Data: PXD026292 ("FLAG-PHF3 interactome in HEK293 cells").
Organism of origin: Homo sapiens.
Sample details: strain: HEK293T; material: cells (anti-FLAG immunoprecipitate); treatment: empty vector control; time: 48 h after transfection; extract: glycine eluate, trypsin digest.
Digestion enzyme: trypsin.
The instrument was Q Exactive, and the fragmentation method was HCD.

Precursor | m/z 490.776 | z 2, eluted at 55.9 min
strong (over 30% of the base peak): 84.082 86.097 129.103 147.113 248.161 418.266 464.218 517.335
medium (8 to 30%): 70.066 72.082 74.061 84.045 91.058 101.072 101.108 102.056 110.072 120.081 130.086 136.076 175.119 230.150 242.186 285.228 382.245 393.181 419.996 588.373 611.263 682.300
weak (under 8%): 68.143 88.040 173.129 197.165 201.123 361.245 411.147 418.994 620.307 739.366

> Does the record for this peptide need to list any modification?
Yes, specifically trioxidation on C3.

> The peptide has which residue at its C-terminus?
Lysine (K).

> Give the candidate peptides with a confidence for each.
1. KIC(triox)AVGITK [strong]

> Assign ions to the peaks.
129.103 y1-H2O, 418.266 y4, 84.082 imm K-NH3, 248.161 y2, 86.097 imm L/I, 147.113 y1, 517.335 y5, 464.218 b4, 242.186 b2, 588.373 y6, 72.082 imm V, 393.181 b3, 130.086 y1-NH3, 74.061 imm T, 230.150 y2-H2O, 101.108 a1, 361.245 y3, 201.123 y4-NH3++, 739.366 y7, 620.307 b6

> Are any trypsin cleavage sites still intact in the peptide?
Yes, 1: after K1.